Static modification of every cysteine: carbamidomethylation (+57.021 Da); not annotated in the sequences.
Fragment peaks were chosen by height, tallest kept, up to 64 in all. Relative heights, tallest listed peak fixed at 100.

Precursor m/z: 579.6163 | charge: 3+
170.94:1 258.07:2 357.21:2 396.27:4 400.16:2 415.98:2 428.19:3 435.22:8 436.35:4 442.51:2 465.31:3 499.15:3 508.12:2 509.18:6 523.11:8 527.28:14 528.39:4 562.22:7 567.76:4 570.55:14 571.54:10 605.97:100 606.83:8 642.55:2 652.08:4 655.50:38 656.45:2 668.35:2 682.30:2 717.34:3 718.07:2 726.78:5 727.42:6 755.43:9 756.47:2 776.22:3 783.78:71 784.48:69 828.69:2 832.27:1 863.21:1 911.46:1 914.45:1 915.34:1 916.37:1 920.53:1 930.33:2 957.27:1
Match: GLGGE[+14.0157]VPGSHQGPDPYR - 90%
Modifications: methylation on E5; Formula: C75H113N23O25; Theoretical neutral mass: 1735.8278 Da; Matched intensity: 60%; Bond coverage: 6 of 16; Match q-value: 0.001; Protein: Transmembrane protein 205 (TMEM205, Q6UW68); Location: 125-141
Labelled peaks: {"605.97": "y11^2+", "783.78": "y15^2+", "655.50": "y12^2+", "527.28": "b6", "755.43": "y14^2+", "435.22": "y3", "523.11": "y15^3+", "726.78": "y13^2+", "652.08": "b14^2+", "528.39": "b6 isotope", "428.19": "b5"}

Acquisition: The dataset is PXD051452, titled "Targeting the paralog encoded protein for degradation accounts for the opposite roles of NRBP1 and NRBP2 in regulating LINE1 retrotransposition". Sample organism: Homo sapiens. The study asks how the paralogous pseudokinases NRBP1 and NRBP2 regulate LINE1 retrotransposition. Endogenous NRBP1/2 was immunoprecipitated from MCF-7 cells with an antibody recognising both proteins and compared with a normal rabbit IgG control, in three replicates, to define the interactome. Recorded for this sample: strain: MCF-7; material: cells; extract: immunoprecipitate, in-gel trypsin digest. Protein digestion was performed with trypsin. Fragment masses are of low resolution, good to about 0.5 m/z.